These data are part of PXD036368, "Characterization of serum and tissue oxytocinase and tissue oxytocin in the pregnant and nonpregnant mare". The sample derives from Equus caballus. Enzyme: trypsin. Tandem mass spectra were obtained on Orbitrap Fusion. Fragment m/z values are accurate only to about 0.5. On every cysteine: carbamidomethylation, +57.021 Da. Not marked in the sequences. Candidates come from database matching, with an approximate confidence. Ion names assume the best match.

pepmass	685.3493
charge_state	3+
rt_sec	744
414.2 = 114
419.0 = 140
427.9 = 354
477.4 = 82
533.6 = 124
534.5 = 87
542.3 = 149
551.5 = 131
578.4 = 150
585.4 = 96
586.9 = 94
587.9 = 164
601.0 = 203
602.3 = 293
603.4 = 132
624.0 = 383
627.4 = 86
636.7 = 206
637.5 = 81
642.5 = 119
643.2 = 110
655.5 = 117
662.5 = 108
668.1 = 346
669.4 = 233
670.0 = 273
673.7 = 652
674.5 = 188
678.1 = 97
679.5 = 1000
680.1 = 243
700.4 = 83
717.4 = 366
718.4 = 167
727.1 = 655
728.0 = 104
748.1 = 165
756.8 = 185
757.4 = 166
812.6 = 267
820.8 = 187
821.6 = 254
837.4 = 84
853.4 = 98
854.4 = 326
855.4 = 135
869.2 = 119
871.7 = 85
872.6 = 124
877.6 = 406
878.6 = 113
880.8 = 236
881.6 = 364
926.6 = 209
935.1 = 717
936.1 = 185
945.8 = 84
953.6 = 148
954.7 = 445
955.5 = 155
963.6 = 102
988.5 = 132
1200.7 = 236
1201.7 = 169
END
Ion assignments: y(5) = 602.3, y(6) +N(deam) = 717.4, y(7) +H = 854.4, y(7)²⁺ = 427.9, y(8) +V = 953.6, y(15)²⁺ = 877.6, y(16)²⁺ +D = 935.1, y(16)³⁺ = 624.0, b(4) = 414.2, b(9) = 988.5, b(10)²⁺ +I = 551.5, b(11) +V = 1200.7, b(11)²⁺ = 601.0, b(12)²⁺ +H = 669.4, b(13)²⁺ +N(deam) = 727.1, b(17)²⁺ = 954.7, y(6)-NH3 = 700.4, precursor-H2O³⁺ = 679.5, y(5)+i = 603.4, y(6)+i = 718.4, y(7)+i = 855.4, b(11)+i = 1201.7
Top hit: GKDLKETSEIVHN(deam)GNHFK
Probability: 90%
Competing matches: GKDLKETSEIVHNGN(deam)HFK (prob. 5%)
The peaks do not settle the modification site.
Modified residues: deamidation on N13
Elemental formula: C89H140N26O30
Calculated monoisotopic mass: 2053.0229 Da
Intensity explained: 49%
Organism: Equus caballus